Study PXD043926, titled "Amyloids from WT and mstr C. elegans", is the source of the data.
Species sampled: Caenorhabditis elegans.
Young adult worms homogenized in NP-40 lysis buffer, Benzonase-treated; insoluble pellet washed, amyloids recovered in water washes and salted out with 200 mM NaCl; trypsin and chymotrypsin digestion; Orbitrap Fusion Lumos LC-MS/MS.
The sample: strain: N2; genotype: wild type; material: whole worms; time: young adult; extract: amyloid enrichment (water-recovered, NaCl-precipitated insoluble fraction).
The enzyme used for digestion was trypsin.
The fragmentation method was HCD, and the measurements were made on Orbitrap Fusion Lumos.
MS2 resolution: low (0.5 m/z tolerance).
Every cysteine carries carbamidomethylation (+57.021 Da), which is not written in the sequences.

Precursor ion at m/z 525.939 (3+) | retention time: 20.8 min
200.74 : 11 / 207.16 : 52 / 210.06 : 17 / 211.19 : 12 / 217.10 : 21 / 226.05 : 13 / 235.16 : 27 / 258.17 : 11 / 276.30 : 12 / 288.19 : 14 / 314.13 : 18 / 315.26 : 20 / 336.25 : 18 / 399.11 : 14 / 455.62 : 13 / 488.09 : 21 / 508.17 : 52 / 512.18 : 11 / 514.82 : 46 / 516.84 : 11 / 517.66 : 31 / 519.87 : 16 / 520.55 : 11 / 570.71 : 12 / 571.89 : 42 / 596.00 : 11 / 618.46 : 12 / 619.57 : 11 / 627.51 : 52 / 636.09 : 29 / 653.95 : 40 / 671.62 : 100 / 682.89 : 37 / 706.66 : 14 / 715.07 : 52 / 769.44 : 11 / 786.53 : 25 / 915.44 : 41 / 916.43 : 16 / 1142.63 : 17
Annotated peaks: 276.30 -> y2 +EK; 517.66 -> y4 +KI; 336.25 -> y6^2+ +GP; 786.53 -> y7 +D; 915.44 -> y8 +E; 514.82 -> y9^2+ +I; 1142.63 -> y10 +N; 571.89 -> y10^2+; 636.09 -> y11^2+ +Q; 715.07 -> y13^2+ +SA; 235.16 -> b2 +FS; 258.17 -> y2-H2O; 769.44 -> y7-NH3; 217.10 -> b2-H2O; 288.19 -> b3-H2O; 207.16 -> a2; 671.62 -> y6 or y12^2+; 916.43 -> y8 13C
Peptide matches:
1. FSAQNIEDGPKIEK, near certain, 99%
Molecular formula: C69H110N18O24
Calculated mass: 1574.7940 Da
Matched intensity: 57%
Backbone bonds with an ion: 10 of 13
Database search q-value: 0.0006
Source protein: Staphylococcal nuclease domain-containing protein 1 (tsn-1, Q19328)
Location: 707-720
Protein's organism: Caenorhabditis elegans
Order not shown by the fragments: G9-P10, K11-I12, E13-K14